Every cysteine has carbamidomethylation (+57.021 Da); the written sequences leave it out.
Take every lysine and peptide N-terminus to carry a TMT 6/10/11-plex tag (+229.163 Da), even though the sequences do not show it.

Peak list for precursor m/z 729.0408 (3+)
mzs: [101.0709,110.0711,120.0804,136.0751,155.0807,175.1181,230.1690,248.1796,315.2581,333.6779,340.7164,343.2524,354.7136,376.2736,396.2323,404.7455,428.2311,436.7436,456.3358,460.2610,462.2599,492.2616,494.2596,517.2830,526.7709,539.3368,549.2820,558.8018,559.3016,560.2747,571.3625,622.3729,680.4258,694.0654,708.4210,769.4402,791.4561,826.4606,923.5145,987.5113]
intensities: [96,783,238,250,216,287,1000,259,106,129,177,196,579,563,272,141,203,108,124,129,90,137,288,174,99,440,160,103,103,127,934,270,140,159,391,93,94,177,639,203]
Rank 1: LLDHM[+15.9949]QNTPGFM[+15.9949]YK
Probability: 0.99
Modifications: oxidation on M5 and oxidation on M12
Monoisotopic mass: 2184.1113 Da
Share of listed intensity explained: 79%
Bonds covered: 10 of 13
Taxon: Mus musculus
Precursor neutral mass: 2184.101 Da
Residues the ladder does not order: P9-M12
Fragment matches:
376.2736,y1
539.3368,y2
987.5113,y6
494.2596,y6²⁺
343.2524,b1
456.3358,b2
571.3625,b3
708.4210,b4
354.7136,b4²⁺
428.2311,b5²⁺
492.2616,b6²⁺
549.2820,b7²⁺
622.3729,y3-CH4SO
769.4402,y4-CH4SO
826.4606,y5-CH4SO
923.5145,y6-CH4SO
462.2599,y6-CH4SO²⁺
791.4561,b5-CH4SO
315.2581,a1
680.4258,a4
155.0807,int PG
101.0709,Imm-Q
110.0711,Imm-H
120.0804,Imm-F
136.0751,Imm-Y
230.1690,cleaved tag

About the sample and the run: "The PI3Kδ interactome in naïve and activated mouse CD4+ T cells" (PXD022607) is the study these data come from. The sample analysed here came from Mus musculus. Conditions of this sample: material: CD4+ T cell blasts; extract: streptavidin affinity purification; mixed: p110δ-AviTag vs control pull-down, unstimulated vs TCR-stimulated. The peptides come from proteins digested with trypsin. Mass spectrometer Q Exactive Plus, fragmentation HCD.